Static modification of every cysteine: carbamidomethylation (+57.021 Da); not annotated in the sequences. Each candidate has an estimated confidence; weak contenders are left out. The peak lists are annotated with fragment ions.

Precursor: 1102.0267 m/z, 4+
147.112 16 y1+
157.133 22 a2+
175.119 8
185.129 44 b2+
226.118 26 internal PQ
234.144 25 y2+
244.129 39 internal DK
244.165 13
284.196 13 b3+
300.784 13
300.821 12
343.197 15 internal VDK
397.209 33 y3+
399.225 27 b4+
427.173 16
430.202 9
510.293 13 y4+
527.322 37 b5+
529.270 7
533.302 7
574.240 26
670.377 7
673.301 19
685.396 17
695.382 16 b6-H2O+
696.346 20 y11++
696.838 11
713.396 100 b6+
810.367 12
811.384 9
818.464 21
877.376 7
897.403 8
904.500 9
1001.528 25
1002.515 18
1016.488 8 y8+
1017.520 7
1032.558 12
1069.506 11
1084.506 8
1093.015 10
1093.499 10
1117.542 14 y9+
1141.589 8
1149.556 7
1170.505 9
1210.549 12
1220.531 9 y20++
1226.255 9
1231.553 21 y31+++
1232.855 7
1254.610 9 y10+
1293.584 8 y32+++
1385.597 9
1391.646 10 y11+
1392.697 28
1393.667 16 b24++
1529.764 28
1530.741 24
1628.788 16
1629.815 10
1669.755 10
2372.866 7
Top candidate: ALVDKWPDFNTVVVRPQEQDM(+15.99)ADDLDHHTNTYQIYSK
Chance of being right: 0.90
PTMs: oxidation on M21
Formula: C194H290N52O64S
Calculated mass: 4404.0757 Da
Error: +0.4 ppm
Backbone bonds with an ion: 15 of 36
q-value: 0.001
Source protein: Glycine N-acyltransferase-like protein (Glyatl1, B1H250)
Location: 44-80
Organism: Rattus norvegicus
Neutral mass: 4404.078 Da
Order not fixed by the main ion series: A1-L2, P7-Q17, E18-D24, L25-D26, N30-Q33

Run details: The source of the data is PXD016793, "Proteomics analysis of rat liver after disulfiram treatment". organism=Rattus norvegicus. Recorded for this sample: strain: Sprague-Dawley; material: liver; treatment: disulfiram; dose: 100 mg/kg body weight; medium: standard diet; time: 12 weeks. The protease used was trypsin. The measurements used Q Exactive as the mass spectrometer and HCD for fragmentation.